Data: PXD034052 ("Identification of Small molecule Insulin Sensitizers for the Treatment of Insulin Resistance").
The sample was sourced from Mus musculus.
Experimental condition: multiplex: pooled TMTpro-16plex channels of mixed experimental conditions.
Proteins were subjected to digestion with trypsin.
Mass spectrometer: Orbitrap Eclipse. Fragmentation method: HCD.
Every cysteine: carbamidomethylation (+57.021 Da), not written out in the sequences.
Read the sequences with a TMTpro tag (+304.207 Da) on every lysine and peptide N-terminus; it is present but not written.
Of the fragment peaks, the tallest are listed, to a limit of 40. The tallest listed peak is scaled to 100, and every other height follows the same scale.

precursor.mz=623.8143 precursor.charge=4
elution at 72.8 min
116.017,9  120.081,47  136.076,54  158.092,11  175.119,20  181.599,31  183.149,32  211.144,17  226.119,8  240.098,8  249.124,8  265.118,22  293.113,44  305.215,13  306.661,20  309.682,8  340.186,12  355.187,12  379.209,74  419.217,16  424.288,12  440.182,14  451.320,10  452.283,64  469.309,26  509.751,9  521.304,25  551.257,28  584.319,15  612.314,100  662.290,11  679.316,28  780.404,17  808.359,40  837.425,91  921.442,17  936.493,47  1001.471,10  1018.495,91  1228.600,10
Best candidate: FCPAGVYEFVPLEQGDGFR
Confidence: almost certain
Monoisotopic mass: 2491.2167 Da
Bonds covered: 13 of 18
Organism: Mus musculus
Measured neutral mass: 2491.228 Da
Interpreted peaks: Imm-F 120.081 | Imm-Y 136.076 | y1-NH3 158.092 | y1 175.119 | int. PL-CO 183.149 | int. PL 211.144 | int. PAG 226.119 | int. YE-CO 265.118 | int. YE 293.113 | cleaved tag 305.215 | int. PLE 340.186 | y3 379.209 | a1 424.288 | int. YEF 440.182 | b1 452.283 | y9^2 509.751 | y5 551.257 | a2 584.319 | b2 612.314 | y6-NH3 662.290 | y6 679.316 | b4 780.404 | y7 808.359 | b5 837.425 | y8 921.442 | b6 936.493 | y9-NH3 1001.471 | y9 1018.495 | b8 1228.600